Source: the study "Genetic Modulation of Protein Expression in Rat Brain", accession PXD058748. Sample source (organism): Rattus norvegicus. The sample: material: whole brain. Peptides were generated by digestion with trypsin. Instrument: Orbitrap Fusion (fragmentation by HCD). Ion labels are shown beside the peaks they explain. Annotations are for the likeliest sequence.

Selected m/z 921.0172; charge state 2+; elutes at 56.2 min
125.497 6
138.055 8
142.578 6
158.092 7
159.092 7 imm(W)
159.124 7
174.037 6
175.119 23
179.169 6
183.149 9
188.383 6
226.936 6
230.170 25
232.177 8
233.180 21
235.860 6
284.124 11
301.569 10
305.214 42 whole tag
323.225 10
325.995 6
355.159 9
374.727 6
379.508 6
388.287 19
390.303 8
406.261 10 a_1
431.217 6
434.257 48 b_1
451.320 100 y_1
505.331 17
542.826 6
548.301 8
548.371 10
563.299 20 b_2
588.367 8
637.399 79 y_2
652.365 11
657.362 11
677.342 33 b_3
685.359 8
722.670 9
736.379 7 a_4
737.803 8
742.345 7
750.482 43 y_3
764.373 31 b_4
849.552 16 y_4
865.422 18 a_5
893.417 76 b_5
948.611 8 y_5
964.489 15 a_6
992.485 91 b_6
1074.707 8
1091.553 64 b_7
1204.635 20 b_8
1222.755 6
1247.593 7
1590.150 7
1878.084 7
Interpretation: [TMTpro]-EENSEVVIWK[TMTpro]
Match confidence: near certain
Modifications: a TMTpro tag on the N-terminus and a TMTpro tag on K10; Elemental formula: C71[13C]14H135N15[15N]4O25; Calculated monoisotopic mass: 1840.0228 Da; Error: -1.6 ppm; Share of listed intensity explained: 66%; Bonds covered: 9 of 9; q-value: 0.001; Measured neutral mass: 1840.020 Da